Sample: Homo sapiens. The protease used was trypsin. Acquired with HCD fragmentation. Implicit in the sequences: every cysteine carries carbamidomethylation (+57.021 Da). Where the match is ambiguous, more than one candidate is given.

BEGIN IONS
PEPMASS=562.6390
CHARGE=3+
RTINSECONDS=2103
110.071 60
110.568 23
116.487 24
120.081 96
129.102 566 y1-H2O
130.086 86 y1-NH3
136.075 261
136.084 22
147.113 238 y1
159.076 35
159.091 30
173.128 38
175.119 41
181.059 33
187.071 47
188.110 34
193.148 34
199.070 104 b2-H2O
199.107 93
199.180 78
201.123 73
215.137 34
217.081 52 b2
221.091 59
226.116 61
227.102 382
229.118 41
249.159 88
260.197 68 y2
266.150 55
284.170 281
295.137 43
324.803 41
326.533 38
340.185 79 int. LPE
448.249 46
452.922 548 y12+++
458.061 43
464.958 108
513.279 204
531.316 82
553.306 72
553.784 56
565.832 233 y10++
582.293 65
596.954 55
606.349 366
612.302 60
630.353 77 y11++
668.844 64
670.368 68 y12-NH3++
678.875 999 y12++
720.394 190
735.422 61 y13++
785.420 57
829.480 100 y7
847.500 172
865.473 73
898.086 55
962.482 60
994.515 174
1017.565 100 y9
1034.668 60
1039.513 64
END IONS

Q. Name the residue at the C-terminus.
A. Lysine (K).

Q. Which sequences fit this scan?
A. ESLPELSTAQQNKLK [confident, 99%]